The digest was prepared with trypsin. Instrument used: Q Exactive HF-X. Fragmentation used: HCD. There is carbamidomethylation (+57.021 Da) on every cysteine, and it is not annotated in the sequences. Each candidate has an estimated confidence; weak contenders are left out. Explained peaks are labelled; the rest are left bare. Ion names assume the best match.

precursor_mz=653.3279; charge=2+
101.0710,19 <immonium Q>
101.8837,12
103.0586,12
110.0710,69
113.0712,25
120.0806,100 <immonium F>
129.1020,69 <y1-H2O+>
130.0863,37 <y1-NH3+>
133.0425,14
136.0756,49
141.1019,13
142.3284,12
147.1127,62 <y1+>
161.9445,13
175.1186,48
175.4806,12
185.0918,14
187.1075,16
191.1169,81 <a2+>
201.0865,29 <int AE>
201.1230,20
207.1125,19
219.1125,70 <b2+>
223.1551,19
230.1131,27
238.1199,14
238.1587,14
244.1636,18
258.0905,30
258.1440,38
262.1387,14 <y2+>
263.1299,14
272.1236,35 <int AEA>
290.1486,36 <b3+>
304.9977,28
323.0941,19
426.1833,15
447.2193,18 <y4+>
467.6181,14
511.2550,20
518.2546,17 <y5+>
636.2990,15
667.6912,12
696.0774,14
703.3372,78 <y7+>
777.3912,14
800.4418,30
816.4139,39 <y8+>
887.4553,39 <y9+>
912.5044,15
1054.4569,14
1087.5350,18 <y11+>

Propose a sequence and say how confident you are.
AFAEALGQANADK
Confidence in the match: 99%
Lower-ranked matches: none in contention

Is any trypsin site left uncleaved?
No missed sites.

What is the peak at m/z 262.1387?
m/z 262.1387 = y2+; the last 2 residues (DK), charge 1+.